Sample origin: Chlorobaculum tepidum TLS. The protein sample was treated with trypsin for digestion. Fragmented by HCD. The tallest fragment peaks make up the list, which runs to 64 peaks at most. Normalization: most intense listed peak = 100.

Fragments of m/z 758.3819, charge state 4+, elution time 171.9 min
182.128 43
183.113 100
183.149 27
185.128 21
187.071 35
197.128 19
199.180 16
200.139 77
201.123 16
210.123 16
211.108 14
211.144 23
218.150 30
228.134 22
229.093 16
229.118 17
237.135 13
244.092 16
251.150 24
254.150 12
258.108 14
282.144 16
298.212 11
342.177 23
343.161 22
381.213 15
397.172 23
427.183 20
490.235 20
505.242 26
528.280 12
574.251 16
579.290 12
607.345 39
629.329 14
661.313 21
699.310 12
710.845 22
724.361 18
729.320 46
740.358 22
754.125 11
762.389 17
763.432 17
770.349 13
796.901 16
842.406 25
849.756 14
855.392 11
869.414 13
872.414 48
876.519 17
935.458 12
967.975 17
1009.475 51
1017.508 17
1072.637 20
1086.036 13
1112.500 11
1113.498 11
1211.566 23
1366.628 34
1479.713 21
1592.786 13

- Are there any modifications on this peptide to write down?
  No modification to report.

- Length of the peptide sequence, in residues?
  Peptide length = 26 residues.

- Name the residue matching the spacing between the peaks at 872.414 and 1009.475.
  The gap amounts to 137.061; the matching residue is histidine (H) at residue mass 137.059.

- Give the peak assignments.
  y_2 = 218.15, y_3 = 381.21, y_4 = 528.28, y_5 = 629.33, y_7 = 872.41, y_8 = 1009.48, y_8++ = 505.24, y_11 = 1366.63, y_12 = 1479.71, y_12++ = 740.36, y_13 = 1592.79, y_13++ = 796.90, y_16++ = 967.98, y_17++ = 1017.51, y_18++ = 1086.04, y_18+++ = 724.36, b_2 = 228.13, y_2-NH3 = 201.12, y_7-NH3 = 855.39, b_2-H2O = 210.12, b_2-NH3 = 211.11, b_3-NH3 = 282.14, b_4-NH3 = 397.17, b_7-H2O = 729.32, b_8-H2O = 842.41, b_9-H2O++ = 490.24, b_12-H2O++ = 661.31, b_13-H2O++ = 710.85, a_2 = 200.14, precursor-NH3++++ = 754.13, int(AD) = 187.07, int(DL) = 229.12, int(HV) = 237.14, int(NE) = 244.09, int(LH) = 251.15, int(ADA) = 258.11, int(VNE) = 343.16

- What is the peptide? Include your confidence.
  QVADAFDLHVNEVLIDELHNETFYAK [highly likely]

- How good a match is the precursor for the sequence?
  Computed m/z 758.3765, giving +7.1 ppm error.